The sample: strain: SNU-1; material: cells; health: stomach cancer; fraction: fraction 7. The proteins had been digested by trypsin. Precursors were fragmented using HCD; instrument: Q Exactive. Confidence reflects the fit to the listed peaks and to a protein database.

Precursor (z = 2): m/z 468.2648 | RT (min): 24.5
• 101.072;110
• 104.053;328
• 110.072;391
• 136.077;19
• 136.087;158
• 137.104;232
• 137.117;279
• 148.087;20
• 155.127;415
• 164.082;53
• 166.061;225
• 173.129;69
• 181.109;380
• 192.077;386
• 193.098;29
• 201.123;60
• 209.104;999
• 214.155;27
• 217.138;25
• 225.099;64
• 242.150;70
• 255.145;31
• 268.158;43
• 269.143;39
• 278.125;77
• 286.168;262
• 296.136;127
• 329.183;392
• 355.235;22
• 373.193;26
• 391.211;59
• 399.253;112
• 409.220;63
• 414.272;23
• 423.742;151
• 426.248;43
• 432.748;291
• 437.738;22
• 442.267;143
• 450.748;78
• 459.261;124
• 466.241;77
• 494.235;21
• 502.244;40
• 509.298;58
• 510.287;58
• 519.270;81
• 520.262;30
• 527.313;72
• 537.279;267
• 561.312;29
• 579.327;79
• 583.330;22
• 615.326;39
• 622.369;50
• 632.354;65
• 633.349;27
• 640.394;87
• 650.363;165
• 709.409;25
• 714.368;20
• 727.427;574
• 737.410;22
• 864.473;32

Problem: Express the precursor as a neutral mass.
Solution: 934.515 Da; that is (m/z − 1.00728) times 2.

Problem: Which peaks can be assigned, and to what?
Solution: 155.127 -> y1+; 286.168 -> y2+; 399.253 -> y3+; 527.313 -> y4+; 640.394 -> y5+; 727.427 -> y6+; 432.748 -> y7++; 209.104 -> b2+; 296.136 -> b3+; 409.220 -> b4+; 537.279 -> b5+; 269.143 -> b5++; 650.363 -> b6+; 137.117 -> y1-H2O+; 268.158 -> y2-H2O+; 509.298 -> y4-H2O+; 510.287 -> y4-NH3+; 423.742 -> y7-H2O++; 278.125 -> b3-H2O+; 519.270 -> b5-H2O+; 632.354 -> b6-H2O+; 181.109 -> a2+; 622.369 -> a6+; 459.261 -> prec-H2O++; 173.129 -> int SI-CO; 201.123 -> int SI; 214.155 -> int IQ-CO; 225.099 -> int HS; 242.150 -> int IQ; 329.183 -> int SIQ; 355.235 -> int IQI; 373.193 -> int QIM; 442.267 -> int SIQI; 466.241 -> int HSIQ; 101.072 -> immonium Q; 104.053 -> immonium M; 110.072 -> immonium H

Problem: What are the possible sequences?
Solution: AHSIQIMK[Label:13C(6)15N(2)]
Confidence in the match: near certain, 99%